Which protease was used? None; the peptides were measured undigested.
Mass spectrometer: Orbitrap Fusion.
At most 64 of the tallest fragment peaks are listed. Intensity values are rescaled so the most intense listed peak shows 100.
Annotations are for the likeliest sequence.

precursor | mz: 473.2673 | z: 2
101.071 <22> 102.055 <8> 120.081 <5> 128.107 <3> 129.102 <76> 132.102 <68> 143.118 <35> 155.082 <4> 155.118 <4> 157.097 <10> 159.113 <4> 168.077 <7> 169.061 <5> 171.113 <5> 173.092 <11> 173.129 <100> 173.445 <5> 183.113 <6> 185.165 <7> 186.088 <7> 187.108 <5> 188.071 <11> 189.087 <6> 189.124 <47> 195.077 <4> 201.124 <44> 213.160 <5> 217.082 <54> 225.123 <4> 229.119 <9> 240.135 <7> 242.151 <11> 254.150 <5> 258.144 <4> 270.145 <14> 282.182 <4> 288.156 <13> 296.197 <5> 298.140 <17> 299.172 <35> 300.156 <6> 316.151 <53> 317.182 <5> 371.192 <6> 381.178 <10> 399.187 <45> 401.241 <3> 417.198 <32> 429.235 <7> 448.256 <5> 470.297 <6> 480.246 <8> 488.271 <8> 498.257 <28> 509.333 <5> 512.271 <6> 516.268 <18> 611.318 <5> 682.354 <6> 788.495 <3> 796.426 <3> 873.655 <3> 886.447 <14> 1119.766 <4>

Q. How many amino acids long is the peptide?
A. The peptide is 9 residues long.

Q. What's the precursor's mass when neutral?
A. The calculation (m/z − 1.00728) × 2 returns 944.520 Da.

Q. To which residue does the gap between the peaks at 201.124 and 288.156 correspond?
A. Peak-to-peak difference 87.032; matches serine (S), residue mass 87.032.

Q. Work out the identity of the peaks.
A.
101.071 immonium Q
102.055 immonium E
132.102 y1
159.113 VS-CO internal
171.113 y2-H2O
173.129 a2
183.113 b2-H2O
185.165 VI-CO internal
186.088 QG internal
187.108 VS internal
189.087 SE-CO internal
189.124 y2
201.124 b2
213.160 VI internal
217.082 SE internal
229.119 EV internal
242.151 IQ internal
270.145 b3-H2O
288.156 b3
298.140 VSE-H2O internal
299.172 y3-H2O
300.156 y3-NH3
316.151 VSE internal
317.182 y3
399.187 b4-H2O
417.198 b4
429.235 SEVI internal
488.271 a5
498.257 b5-H2O
516.268 b5
796.426 b8-H2O

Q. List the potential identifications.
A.
  TVSEVIQGL (confidence 0.99)

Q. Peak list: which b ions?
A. b2, b3, b4 and b5.

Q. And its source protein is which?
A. Ras association domain-containing protein 5 (RASSF5, Q8WWW0), residues 297 to 305.